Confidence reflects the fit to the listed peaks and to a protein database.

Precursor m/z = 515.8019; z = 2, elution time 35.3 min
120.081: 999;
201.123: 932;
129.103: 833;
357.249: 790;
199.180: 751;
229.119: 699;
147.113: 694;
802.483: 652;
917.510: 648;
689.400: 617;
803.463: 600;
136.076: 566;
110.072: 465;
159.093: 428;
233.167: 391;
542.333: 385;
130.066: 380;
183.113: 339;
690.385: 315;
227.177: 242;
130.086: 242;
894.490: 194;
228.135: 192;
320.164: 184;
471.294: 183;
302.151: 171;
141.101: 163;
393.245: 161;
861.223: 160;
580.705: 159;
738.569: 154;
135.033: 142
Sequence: IDLFANPLK
Estimated confidence: confident
Chemical formula: C49H79N11O13; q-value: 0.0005; Precursor neutral mass: 1029.589 Da
Matched peaks:
120.081 F immonium
201.123 a2
129.103 y1-H2O
357.249 y3
229.119 b2
147.113 y1
802.483 y7
917.510 y8
689.400 y6
542.333 y5
130.086 y1-NH3
471.294 y4

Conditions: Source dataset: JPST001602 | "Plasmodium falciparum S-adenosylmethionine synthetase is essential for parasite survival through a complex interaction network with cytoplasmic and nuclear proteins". Sample conditions: organism: Plasmodium falciparum; strain: NF54; extract: streptavidin pull-down of biotinylated proteins; method: nanoLC-MS/MS Orbitrap Exploris 480 DDA positive mode. The digesting enzyme was trypsin. Acquired with HCD fragmentation.